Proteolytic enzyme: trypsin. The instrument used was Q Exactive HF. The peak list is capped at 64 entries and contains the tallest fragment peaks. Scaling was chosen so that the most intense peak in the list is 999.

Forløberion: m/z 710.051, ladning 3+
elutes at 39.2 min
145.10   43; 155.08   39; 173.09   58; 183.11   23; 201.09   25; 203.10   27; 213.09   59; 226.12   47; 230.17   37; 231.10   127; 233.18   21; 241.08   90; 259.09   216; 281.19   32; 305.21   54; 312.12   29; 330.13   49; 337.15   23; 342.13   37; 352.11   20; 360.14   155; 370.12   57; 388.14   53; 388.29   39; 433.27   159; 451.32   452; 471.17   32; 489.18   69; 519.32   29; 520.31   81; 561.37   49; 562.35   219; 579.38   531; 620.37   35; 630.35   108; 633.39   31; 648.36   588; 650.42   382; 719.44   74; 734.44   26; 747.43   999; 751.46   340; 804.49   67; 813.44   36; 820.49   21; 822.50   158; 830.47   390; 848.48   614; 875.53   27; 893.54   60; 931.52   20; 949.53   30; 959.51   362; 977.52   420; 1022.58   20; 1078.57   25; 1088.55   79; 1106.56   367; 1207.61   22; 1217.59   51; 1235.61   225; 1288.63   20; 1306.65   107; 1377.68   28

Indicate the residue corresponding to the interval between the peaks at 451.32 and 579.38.
They sit 128.06 apart, and that matches glutamine (Q) (residue mass 128.06).

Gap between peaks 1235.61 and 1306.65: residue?
Gap of 71.04 observed, consistent with residue mass 71.04 for alanine (A).

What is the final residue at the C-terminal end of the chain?
Residue: lysine (K).

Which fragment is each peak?
y1+ (451.32) | y2+ (579.38) | y3+ (650.42) | y4+ (751.46) | y5+ (822.50) | y6+ (893.54) | y7+ (1022.58) | b1+ (433.27) | b2+ (520.31) | b3+ (648.36) | b4+ (747.43) | b5+ (848.48) | b6+ (977.52) | b7+ (1106.56) | b8+ (1235.61) | b9+ (1306.65) | b10+ (1377.68) | y2-H2O+ (561.37) | y2-NH3+ (562.35) | y3-NH3+ (633.39) | y4-NH3+ (734.44) | y5-H2O+ (804.49) | y6-H2O+ (875.53) | b3-H2O+ (630.35) | b5-H2O+ (830.47) | b6-H2O+ (959.51) | b7-H2O+ (1088.55) | b8-H2O+ (1217.59) | b9-H2O+ (1288.63) | a3+ (620.37) | a4+ (719.44) | a5+ (820.49) | a6+ (949.53) | a7+ (1078.57) | a8+ (1207.61) | AT-CO internal (145.10) | AT-H2O internal (155.08) | AT internal (173.09) | EA internal (201.09) | TE-CO internal (203.10) | TE-H2O internal (213.09) | TE internal (231.10) | EE-H2O internal (241.08) | EE internal (259.09) | EEA-H2O internal (312.12) | EEA internal (330.13) | TEE-H2O internal (342.13) | TEE internal (360.14) | EEE-H2O internal (370.12) | EEE internal (388.14) | TEEE internal (489.18) | tag ion (305.21)

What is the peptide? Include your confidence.
(tmtpro)-QSQVTEEEAATAQK(tmtpro)
Reliability: near certain

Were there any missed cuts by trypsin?
It has none.

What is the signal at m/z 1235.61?
You are looking at b8+ at m/z 1235.61, which corresponds to the first 8 residues (QSQVTEEE), charge 1+.

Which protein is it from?
A-kinase anchor protein 12 (Akap12, Q5QD51), residues 1173 to 1186.